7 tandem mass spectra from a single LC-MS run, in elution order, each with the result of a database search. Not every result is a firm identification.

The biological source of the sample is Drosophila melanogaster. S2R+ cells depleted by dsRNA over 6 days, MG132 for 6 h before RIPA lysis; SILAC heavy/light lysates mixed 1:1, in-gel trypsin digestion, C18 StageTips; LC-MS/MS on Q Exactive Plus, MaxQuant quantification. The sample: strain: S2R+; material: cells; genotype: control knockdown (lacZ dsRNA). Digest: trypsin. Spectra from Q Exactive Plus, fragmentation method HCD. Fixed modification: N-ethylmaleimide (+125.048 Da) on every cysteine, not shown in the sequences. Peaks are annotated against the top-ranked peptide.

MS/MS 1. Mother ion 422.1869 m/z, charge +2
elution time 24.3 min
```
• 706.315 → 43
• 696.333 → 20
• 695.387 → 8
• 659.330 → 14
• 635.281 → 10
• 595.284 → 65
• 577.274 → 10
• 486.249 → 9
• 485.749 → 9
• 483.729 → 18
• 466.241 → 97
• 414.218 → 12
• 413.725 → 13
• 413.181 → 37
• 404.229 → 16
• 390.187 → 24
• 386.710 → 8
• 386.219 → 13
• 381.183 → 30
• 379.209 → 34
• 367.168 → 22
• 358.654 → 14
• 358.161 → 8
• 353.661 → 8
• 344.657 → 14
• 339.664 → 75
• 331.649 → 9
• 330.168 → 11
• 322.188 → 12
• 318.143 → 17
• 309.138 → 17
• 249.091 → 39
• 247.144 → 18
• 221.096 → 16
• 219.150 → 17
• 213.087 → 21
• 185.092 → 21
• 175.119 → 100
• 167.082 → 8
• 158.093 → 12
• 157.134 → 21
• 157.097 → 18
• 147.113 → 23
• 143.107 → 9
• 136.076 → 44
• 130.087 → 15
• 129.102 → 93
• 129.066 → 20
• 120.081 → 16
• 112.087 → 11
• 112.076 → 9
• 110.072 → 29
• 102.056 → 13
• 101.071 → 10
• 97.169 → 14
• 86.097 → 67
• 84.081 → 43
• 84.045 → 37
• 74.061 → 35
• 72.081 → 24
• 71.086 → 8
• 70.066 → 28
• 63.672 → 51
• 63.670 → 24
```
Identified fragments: 74.06 -> imm. T, 112.09 -> imm. R-NH3, 120.08 -> imm. F, 158.09 -> y1-NH3, 175.12 -> y1, 185.09 -> b2-CH4SO, 221.10 -> a2, 249.09 -> b2, 322.19 -> y2, 339.66 -> y6-H2O^2+, 390.19 -> parent-CH4SO^2+, 413.18 -> parent-H2O^2+, 577.27 -> y5-H2O, 595.28 -> y5, 696.33 -> y6
Sequence: M(+15.99)TSADFR
ID confidence: fairly confident, 95%
Modifications: oxidation on M1
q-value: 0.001

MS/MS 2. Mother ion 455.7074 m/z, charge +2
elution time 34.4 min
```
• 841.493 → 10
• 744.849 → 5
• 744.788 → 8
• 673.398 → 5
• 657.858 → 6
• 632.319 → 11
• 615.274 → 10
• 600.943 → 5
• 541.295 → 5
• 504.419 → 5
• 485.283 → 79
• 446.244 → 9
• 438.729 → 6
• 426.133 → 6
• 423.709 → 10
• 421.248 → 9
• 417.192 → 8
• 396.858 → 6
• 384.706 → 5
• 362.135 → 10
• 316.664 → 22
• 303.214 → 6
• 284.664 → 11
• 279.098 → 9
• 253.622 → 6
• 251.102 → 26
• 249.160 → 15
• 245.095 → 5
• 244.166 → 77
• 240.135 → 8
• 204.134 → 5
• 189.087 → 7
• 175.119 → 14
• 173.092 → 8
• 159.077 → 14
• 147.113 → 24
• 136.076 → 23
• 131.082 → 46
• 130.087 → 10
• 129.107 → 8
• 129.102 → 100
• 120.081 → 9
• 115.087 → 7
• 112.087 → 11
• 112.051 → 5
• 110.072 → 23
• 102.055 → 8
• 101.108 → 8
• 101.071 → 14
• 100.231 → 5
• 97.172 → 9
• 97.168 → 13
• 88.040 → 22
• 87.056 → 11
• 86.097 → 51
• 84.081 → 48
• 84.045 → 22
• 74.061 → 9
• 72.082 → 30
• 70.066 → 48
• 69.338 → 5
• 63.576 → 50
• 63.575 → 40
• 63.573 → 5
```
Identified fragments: 70.07 -> imm. P, 72.08 -> imm. V, 87.06 -> imm. N, 88.04 -> a1, 112.09 -> imm. R-NH3, 136.08 -> imm. Y, 175.12 -> y1, 251.10 -> a2, 279.10 -> b2, 284.66 -> y5-CH4SO^2+, 316.66 -> y5^2+, 362.14 -> b3-CH4SO, 423.71 -> parent-CH4SO^2+, 426.13 -> b3, 485.28 -> y4, 632.32 -> y5
Sequence: DYM(+15.99)PVNR
ID confidence: leaning, 80%

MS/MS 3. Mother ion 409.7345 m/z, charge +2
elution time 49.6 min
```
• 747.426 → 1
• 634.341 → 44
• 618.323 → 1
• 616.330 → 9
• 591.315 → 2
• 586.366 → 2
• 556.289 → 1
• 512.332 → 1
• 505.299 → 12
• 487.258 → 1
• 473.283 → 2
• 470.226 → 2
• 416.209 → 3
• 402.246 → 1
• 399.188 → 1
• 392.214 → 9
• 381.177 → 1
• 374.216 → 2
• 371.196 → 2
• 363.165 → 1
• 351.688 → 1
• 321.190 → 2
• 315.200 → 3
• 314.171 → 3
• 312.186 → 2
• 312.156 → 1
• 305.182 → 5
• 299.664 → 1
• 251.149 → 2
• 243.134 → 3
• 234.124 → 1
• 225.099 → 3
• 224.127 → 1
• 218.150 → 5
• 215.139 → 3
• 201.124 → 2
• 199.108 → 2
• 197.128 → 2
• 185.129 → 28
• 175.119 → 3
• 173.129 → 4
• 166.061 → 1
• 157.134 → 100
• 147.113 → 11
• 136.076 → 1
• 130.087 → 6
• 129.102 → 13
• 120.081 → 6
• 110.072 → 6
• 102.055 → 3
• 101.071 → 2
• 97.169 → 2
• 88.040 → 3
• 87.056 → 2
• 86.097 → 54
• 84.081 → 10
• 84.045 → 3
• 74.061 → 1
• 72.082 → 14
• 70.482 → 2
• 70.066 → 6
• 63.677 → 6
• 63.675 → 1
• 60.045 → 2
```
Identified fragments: 60.05 -> imm. S, 84.05 -> imm. E-H2O, 84.08 -> imm. K-NH3, 86.10 -> imm. L/I, 102.06 -> imm. E, 129.10 -> y1-H2O, 130.09 -> y1-NH3, 147.11 -> y1, 157.13 -> a2, 185.13 -> b2, 201.12 -> y2-NH3, 215.14 -> IE-CO internal, 218.15 -> y2, 243.13 -> IE internal, 305.18 -> y3, 314.17 -> b3, 374.22 -> y7^2+, 392.21 -> y4, 505.30 -> y5, 616.33 -> y6-H2O, 634.34 -> y6, 747.43 -> y7
Sequence: AIELSSAK
ID confidence: confident, 99%
Modifications: none
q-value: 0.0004

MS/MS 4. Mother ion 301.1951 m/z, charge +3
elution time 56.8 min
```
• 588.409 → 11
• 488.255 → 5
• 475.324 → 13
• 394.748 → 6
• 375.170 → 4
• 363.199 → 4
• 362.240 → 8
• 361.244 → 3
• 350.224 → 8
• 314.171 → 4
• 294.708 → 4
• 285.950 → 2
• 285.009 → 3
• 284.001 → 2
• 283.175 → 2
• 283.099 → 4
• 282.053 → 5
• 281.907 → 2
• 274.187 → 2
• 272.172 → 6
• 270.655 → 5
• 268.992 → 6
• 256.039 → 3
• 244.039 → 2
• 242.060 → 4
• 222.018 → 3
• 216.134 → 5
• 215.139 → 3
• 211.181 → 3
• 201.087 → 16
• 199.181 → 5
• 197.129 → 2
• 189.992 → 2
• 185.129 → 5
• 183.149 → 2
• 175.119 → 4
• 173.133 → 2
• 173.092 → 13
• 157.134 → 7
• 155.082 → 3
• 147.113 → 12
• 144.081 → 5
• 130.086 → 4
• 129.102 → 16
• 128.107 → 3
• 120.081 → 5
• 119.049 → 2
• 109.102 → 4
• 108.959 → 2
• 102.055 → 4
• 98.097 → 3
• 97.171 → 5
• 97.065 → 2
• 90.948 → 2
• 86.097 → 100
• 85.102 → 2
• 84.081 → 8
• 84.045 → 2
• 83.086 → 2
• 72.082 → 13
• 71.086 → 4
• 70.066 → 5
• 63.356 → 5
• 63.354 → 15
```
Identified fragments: 84.05 -> imm. E-H2O, 84.08 -> imm. K-NH3, 86.10 -> imm. L/I, 102.06 -> imm. E, 129.10 -> y1-H2O, 130.09 -> y1-NH3, 147.11 -> y1, 157.13 -> a2, 173.09 -> AE-CO internal, 185.13 -> b2, 201.09 -> AE internal, 216.13 -> SK internal, 294.71 -> y5^2+, 314.17 -> b3, 350.22 -> y6-H2O^2+, 362.24 -> y3, 394.75 -> y7^2+, 475.32 -> y4, 588.41 -> y5
Sequence: LAEILSKK
ID confidence: confident, 99%
Modifications: none
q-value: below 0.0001

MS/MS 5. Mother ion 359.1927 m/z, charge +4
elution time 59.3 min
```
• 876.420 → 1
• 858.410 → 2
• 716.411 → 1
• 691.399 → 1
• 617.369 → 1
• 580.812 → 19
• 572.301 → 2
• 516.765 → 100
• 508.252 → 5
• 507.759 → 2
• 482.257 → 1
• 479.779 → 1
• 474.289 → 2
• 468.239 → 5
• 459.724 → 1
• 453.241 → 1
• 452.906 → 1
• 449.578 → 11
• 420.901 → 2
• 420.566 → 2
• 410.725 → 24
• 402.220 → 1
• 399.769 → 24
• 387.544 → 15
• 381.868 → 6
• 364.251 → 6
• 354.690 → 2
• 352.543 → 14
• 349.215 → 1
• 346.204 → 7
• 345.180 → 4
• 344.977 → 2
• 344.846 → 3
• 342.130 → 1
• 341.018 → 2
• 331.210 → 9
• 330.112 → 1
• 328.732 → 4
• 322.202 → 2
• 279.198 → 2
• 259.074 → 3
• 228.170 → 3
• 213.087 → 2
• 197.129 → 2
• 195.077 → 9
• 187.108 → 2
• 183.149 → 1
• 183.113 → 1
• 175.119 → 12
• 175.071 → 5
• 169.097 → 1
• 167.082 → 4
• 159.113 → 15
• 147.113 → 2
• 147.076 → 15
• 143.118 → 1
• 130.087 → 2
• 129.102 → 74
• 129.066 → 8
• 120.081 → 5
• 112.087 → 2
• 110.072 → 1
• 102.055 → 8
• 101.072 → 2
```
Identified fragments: 102.06 -> imm. E, 112.09 -> imm. R-NH3, 120.08 -> imm. F, 147.08 -> a2, 159.11 -> SV-CO internal, 169.10 -> SV-H2O internal, 175.07 -> b2, 175.12 -> y1, 187.11 -> SV internal, 213.09 -> PD internal, 228.17 -> VK internal, 342.13 -> PDE internal, 344.85 -> y8^3+, 345.18 -> y8^3+ isotope, 346.20 -> y5^2+, 354.69 -> parent-H2O^4+, 387.54 -> y9^3+, 410.73 -> y6^2+, 420.57 -> y10^3+, 420.90 -> y10^3+ isotope, 449.58 -> y11^3+, 459.72 -> y7-NH3^2+, 468.24 -> y7^2+, 482.26 -> b5-NH3, 507.76 -> y8-H2O^2+, 508.25 -> y8-NH3^2+, 516.77 -> y8^2+, 572.30 -> y9-NH3^2+, 580.81 -> y9^2+, 691.40 -> y5
Sequence: SSVKPDEFNVRR
ID confidence: confident, 99%
Modifications: none
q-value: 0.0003

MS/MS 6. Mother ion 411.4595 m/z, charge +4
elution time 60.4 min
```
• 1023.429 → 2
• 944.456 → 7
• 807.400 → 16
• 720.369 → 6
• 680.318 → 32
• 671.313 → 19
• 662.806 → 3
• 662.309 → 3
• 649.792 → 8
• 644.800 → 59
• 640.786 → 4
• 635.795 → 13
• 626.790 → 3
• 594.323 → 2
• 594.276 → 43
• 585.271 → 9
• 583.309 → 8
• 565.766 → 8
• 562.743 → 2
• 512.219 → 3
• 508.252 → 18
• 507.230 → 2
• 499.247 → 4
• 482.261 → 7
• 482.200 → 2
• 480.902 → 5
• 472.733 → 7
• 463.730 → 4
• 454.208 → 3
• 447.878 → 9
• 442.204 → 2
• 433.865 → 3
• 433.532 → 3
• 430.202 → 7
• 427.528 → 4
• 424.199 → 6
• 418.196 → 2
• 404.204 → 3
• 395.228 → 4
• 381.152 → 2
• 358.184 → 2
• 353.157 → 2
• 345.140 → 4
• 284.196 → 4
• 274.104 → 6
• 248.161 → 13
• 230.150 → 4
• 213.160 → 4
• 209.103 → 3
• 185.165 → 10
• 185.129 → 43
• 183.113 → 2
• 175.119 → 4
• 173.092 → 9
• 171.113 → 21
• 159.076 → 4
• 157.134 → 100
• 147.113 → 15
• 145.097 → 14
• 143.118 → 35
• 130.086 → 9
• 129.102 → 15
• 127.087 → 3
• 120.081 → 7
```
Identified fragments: 120.08 -> imm. F, 129.10 -> y1-H2O, 130.09 -> y1-NH3, 143.12 -> VA-CO internal, 145.10 -> AT-CO internal, 147.11 -> y1, 157.13 -> a2, 159.08 -> TG internal, 171.11 -> VA internal, 173.09 -> AT internal, 185.13 -> b2, 185.17 -> LV-CO internal, 209.10 -> AH internal, 213.16 -> LV internal, 230.15 -> y2-H2O, 248.16 -> y2, 274.10 -> TGD internal, 284.20 -> b3, 345.14 -> ATGD internal, 381.15 -> GDAH internal, 395.23 -> y3, 404.20 -> y7^2+, 430.20 -> y12^3+, 463.73 -> y8-H2O^2+, 472.73 -> y8^2+, 482.26 -> y4, 499.25 -> y9-H2O^2+, 508.25 -> y9^2+, 565.77 -> y10^2+, 583.31 -> y5, 585.27 -> y11-H2O^2+, 594.28 -> y11^2+, 635.80 -> y12-H2O^2+, 644.80 -> y12^2+, 671.31 -> y13-H2O^2+, 680.32 -> y13^2+, 720.37 -> y6, 807.40 -> y7, 944.46 -> y8
Sequence: ALVATGDAHSHTSFTK
ID confidence: confident, 99%
Modifications: none
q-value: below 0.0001

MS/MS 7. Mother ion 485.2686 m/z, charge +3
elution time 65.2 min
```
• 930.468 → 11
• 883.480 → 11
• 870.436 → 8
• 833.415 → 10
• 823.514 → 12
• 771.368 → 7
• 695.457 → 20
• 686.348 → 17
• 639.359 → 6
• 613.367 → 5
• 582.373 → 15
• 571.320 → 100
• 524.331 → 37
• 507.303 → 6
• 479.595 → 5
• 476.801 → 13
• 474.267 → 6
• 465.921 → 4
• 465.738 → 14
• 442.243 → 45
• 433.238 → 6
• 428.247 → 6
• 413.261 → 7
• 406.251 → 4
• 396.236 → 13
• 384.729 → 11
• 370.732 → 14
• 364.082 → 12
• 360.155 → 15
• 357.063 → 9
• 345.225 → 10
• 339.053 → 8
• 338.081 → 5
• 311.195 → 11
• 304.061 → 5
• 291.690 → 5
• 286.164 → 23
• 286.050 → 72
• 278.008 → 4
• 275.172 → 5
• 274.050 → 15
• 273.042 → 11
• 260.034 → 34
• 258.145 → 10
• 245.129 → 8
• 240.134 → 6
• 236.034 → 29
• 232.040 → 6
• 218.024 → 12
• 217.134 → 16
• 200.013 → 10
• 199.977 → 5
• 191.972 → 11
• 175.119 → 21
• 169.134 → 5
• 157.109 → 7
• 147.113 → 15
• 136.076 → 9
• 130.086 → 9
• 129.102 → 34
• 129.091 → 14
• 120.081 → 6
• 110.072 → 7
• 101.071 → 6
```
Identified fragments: 120.08 -> imm. F, 157.11 -> y1-H2O, 175.12 -> y1, 217.13 -> PF-CO internal, 240.13 -> PAA internal, 245.13 -> PF internal, 286.16 -> y5^2+, 311.20 -> b6^2+, 345.23 -> y3, 360.16 -> PFD internal, 384.73 -> b7^2+, 396.24 -> b4, 433.24 -> b8-H2O^2+, 442.24 -> b8^2+, 465.74 -> y8^2+, 474.27 -> y4, 479.60 -> parent-NH3^3+, 507.30 -> b5-NH3, 524.33 -> b5, 571.32 -> y5, 686.35 -> y6, 833.42 -> y7, 883.48 -> b8, 930.47 -> y8
Sequence: RPAAKPFDPEAVR
ID confidence: confident, 99%
Modifications: none
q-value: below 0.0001